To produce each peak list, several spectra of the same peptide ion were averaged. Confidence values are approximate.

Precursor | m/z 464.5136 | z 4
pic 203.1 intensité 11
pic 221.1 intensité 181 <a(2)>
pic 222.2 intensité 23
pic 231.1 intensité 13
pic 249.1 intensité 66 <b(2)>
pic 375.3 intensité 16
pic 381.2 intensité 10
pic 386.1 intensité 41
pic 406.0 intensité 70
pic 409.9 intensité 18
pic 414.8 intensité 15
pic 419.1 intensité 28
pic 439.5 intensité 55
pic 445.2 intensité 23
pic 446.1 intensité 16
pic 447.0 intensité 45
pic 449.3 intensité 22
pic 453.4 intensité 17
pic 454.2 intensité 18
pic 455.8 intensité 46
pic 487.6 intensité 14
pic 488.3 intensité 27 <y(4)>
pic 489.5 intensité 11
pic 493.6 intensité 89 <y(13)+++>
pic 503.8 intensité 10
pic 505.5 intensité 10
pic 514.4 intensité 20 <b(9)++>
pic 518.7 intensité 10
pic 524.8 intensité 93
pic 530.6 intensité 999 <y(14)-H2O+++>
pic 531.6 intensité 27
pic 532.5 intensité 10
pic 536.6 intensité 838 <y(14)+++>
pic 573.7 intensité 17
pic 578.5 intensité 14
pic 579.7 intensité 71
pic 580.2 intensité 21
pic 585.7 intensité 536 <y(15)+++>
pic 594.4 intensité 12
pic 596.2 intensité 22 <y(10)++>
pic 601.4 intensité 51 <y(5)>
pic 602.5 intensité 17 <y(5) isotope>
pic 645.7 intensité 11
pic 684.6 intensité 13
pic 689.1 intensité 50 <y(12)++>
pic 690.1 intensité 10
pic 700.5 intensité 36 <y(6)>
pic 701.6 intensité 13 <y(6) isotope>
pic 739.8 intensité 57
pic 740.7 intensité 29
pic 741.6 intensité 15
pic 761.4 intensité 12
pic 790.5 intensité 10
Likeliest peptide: TFETSVKPHQVLLVEK
Match confidence: 0.99
Modifications: none; Molecular formula: C85H139N21O25; Monoisotopic mass: 1854.0251 Da; From protein: Uncharacterized oxidoreductase C26H5.09c (SPAC26H5.09c, O13991); Location: 335-350; Residues whose order the peaks leave open: S5-V6, K7-H9, L13-K16

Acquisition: Sample origin: Schizosaccharomyces pombe. Method used for fragmentation: CID. Fragment tolerance: 0.5 m/z.